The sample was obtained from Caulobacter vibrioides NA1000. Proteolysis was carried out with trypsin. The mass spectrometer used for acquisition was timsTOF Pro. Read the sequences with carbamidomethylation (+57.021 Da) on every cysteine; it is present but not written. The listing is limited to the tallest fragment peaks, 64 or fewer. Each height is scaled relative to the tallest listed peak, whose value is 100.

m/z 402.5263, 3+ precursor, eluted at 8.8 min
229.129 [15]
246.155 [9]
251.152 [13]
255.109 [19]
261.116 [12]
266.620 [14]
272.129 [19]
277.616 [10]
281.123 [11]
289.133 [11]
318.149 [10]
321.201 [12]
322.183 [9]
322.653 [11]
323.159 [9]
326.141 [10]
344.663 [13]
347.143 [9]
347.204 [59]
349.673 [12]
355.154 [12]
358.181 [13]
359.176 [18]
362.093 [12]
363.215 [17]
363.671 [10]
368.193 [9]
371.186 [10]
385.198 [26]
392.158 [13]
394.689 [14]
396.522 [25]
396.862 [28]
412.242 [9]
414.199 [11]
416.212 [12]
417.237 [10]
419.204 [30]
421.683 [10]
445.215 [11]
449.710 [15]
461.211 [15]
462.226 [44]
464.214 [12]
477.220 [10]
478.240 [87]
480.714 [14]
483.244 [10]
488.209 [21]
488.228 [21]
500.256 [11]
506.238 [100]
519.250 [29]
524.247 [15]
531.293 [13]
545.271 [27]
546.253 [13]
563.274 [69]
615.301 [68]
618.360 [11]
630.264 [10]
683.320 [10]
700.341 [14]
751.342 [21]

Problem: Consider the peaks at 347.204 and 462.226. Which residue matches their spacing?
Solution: Observed difference: 115.022. Matching residue: aspartate (D). Residue mass: 115.027.

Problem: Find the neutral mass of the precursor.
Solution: 1204.557 Da, where the mass equals 3 times (m/z − 1.00728).

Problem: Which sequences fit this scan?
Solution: DRFSHTDTAR (99%)

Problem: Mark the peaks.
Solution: y2 at 246.155, y3 at 347.204, y4 at 462.226, y5 at 563.274, y6 at 700.341, b3 at 419.204, b4 at 506.238, b8++ at 480.714, y2-NH3 at 229.129, y5-H2O at 545.271, y5-NH3 at 546.253, y6-NH3 at 683.320, b2-NH3 at 255.109, b4-H2O at 488.228, b6-H2O++ at 363.671, b7-NH3++ at 421.683, a4 at 478.240, precursor-H2O+++ at 396.522

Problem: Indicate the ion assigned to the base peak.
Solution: The peak at m/z 506.238 is the ion b4, which here means the first 4 residues (DRFS), charge 1+.

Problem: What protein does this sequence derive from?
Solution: Bcr/CflA family efflux transporter (CCNA_01288, A0A0H3C6Z2), residues 129 to 138.

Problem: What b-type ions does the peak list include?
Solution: b3, b4 and b8.